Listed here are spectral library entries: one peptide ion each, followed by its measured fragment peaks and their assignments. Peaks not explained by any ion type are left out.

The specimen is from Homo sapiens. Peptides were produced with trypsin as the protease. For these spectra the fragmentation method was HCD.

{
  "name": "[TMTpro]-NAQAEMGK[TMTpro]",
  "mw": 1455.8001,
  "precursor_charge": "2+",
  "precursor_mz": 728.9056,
  "mz": [305.215, 391.262, 419.258, 451.319, 462.299, 490.294, 508.340, 590.357, 618.353, 639.382, 661.393, 689.388, 720.396, 750.414, 768.420, 790.434, 818.432, 839.462, 921.479, 932.448, 949.474, 967.517, 1006.493, 1038.562],
  "ab": [331, 163, 819, 487, 191, 448, 668, 213, 861, 600, 89, 383, 186, 72, 367, 129, 1000, 506, 67, 69, 522, 196, 221, 292],
  "ann": ["tag ion", "a1", "b1", "y1", "a2", "b2", "y2", "a3", "b3", "y3", "a4", "b4", "precursor-NH3^2", "y4-H2O", "y4", "a5", "b5", "y5", "a6", "b6-NH3", "b6", "y6", "b7", "y7"]
}
Reliability: confident, 99%